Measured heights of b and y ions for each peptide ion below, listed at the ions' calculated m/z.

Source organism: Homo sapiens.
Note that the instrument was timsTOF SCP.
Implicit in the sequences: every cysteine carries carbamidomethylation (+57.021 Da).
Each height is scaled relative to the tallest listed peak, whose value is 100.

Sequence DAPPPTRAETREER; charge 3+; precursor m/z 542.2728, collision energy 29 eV
	304.162 : 42 <y2>
	345.680 : 100 <y5^2>
	433.204 : 34 <y3>
	589.305 : 42 <y4>
	622.821 : 47 <y10^2>
	671.347 : 70 <y11^2>
	690.353 : 59 <y5>
	719.873 : 41 <y12^2>
	725.850 : 47 <b13^2>
	735.378 : 56 <b7>
	935.458 : 45 <b9>

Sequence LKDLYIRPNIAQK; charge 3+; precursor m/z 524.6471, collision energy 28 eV
	275.171 : 42 <y2>
	346.208 : 40 <y3>
	357.213 : 35 <b3>
	413.748 : 41 <y7^2>
	459.293 : 14 <y4>
	551.822 : 52 <y9^2>
	557.324 : 52 <b9^2>
	608.364 : 46 <y10^2>
	613.866 : 44 <b10^2>
	633.361 : 37 <b5>
	649.385 : 55 <b11^2>
	665.878 : 44 <y11^2>
	670.388 : 35 <y6>
	729.925 : 100 <y12^2>
	826.489 : 32 <y7>
	939.573 : 27 <y8>
	1102.637 : 36 <y9>
	1297.763 : 14 <b11>

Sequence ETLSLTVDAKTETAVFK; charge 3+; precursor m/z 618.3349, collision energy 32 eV
	555.295 : 55 <y10^2>
	565.334 : 32 <y5>
	645.345 : 41 <b6>
	655.354 : 100 <y12^2>
	711.896 : 65 <y13^2>
	755.412 : 65 <y14^2>
	780.412 : 37 <b15^2>
	795.425 : 40 <y7>
	923.520 : 50 <y8>

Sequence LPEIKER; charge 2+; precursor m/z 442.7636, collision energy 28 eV
	432.257 : 40 <y3>
	545.341 : 34 <y4>
	581.366 : 47 <b5>
	674.383 : 78 <y5>
	710.408 : 37 <b6>
	771.436 : 100 <y6>

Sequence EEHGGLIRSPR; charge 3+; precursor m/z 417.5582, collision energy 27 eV
	272.172 : 20 <y2>
	314.698 : 22 <y5^2>
	359.204 : 33 <y3>
	396.151 : 24 <b3>
	399.751 : 27 <y7^2>
	428.262 : 100 <y8^2>
	490.251 : 14 <b9^2>
	496.791 : 45 <y9^2>
	510.194 : 16 <b5>
	515.305 : 19 <y4>
	561.312 : 21 <y10^2>
	623.278 : 12 <b6>
	855.516 : 10 <y8>

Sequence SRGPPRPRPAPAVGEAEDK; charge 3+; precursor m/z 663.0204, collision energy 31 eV
	326.188 : 59 <b6^2>
	391.182 : 32 <y3>
	398.215 : 25 <b4>
	452.765 : 55 <b8^2>
	462.219 : 67 <y4>
	536.810 : 47 <b10^2>
	620.320 : 100 <y12^2>
	648.284 : 38 <y6>
	698.900 : 81 <b14^2>
	746.897 : 54 <y14^2>
	747.352 : 28 <y7>
	763.421 : 57 <b15^2>
	798.940 : 43 <b16^2>
	843.950 : 76 <y16^2>
	863.461 : 58 <b17^2>
	872.460 : 53 <y17^2>
	915.442 : 40 <y9>
	920.974 : 49 <b18^2>

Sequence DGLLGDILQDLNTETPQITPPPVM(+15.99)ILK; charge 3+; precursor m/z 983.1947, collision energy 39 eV
	399.224 : 55 <b4>
	455.775 : 30 <y8^2>
	797.440 : 29 <b8>
	813.490 : 60 <y7>
	910.543 : 24 <y8>
	1011.591 : 100 <y9>
	1124.675 : 47 <y10>

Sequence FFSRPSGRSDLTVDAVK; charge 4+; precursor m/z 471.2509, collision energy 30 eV
	317.218 : 61 <y3>
	390.195 : 57 <b7^2>
	432.245 : 65 <y4>
	531.314 : 69 <y5>
	538.277 : 39 <b4>
	569.275 : 75 <b10^2>
	580.817 : 100 <y11^2>
	625.817 : 83 <b11^2>
	632.361 : 27 <y6>
	672.859 : 68 <y13^2>
	676.341 : 49 <b12^2>
	745.445 : 37 <y7>
	783.389 : 73 <b14^2>
	794.426 : 76 <y15^2>
	947.504 : 53 <y9>

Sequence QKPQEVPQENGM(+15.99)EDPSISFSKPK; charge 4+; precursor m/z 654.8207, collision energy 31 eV
	244.166 : 37 <y2>
	257.161 : 20 <b2>
	347.200 : 63 <y6^2>
	354.214 : 28 <b3>
	355.695 : 72 <b6^2>
	372.261 : 47 <y3>
	403.742 : 36 <y7^2>
	404.222 : 51 <b7^2>
	459.293 : 36 <y4>
	468.251 : 31 <b8^2>
	482.272 : 46 <b4>
	495.785 : 60 <y9^2>
	532.772 : 55 <b9^2>
	589.794 : 42 <b10^2>
	606.361 : 99 <y5>
	611.315 : 81 <b5>
	617.819 : 47 <y11^2>
	691.337 : 44 <y12^2>
	691.822 : 45 <b12^2>
	693.393 : 81 <y6>
	710.383 : 65 <b6>
	719.848 : 100 <y13^2>
	756.343 : 33 <b13^2>
	776.869 : 46 <y14^2>
	806.477 : 43 <y7>
	807.436 : 20 <b7>
	813.857 : 46 <b14^2>
	841.391 : 50 <y15^2>
	893.509 : 41 <y8>
	905.420 : 45 <y16^2>
	905.899 : 10 <b16^2>
	935.495 : 15 <b8>
	953.946 : 60 <y17^2>
	990.562 : 27 <y9>
	1105.589 : 5 <y10>
	1235.601 : 23 <b11>

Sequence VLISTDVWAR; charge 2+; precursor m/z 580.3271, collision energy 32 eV
	213.160 : 20 <b2>
	326.244 : 26 <b3>
	413.276 : 11 <b4>
	432.235 : 24 <y3>
	531.304 : 47 <y4>
	646.331 : 18 <y5>
	747.378 : 47 <y6>
	834.410 : 100 <y7>
	947.495 : 53 <y8>
	1060.579 : 17 <y9>

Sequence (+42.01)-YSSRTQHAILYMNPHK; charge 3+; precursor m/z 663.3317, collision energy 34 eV
	268.627 : 6 <b4^2>
	451.709 : 94 <b7^2>
	508.273 : 67 <y8^2>
	536.246 : 100 <b4>
	543.770 : 99 <b9^2>
	543.792 : 74 <y9^2>
	626.308 : 19 <y5>
	747.364 : 41 <b12^2>
	804.385 : 34 <b13^2>
	902.411 : 52 <b7>
	902.455 : 22 <y7>
	1086.533 : 33 <b9>
	1086.576 : 26 <y9>

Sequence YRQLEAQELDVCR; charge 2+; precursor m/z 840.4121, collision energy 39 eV
	448.230 : 81 <b3>
	561.314 : 100 <b4>
	791.372 : 88 <y6>
	889.453 : 62 <b7>
	919.430 : 70 <y7>

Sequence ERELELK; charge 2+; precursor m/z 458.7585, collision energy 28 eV
	260.197 : 46 <y2>
	286.151 : 20 <b2>
	415.194 : 26 <b3>
	502.324 : 27 <y4>
	528.278 : 24 <b4>
	657.320 : 100 <b5>
	770.404 : 21 <b6>

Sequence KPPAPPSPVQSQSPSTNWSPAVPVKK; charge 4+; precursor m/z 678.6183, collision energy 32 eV
	275.208 : 39 <y2>
	294.679 : 71 <b6^2>
	369.747 : 50 <y7^2>
	386.721 : 67 <b8^2>
	394.245 : 42 <b4>
	471.329 : 71 <y4>
	491.298 : 46 <b5>
	570.397 : 16 <y5>
	613.848 : 70 <y11^2>
	641.434 : 14 <y6>
	657.364 : 33 <y12^2>
	675.382 : 57 <b7>
	705.891 : 43 <y13^2>
	738.487 : 36 <y7>
	749.407 : 44 <y14^2>
	813.436 : 64 <y15^2>
	825.519 : 51 <y8>
	856.952 : 13 <y16^2>
	871.504 : 15 <b9>
	920.981 : 100 <y17^2>
	943.973 : 52 <b18^2>
	970.515 : 58 <y18^2>
	1011.599 : 56 <y9>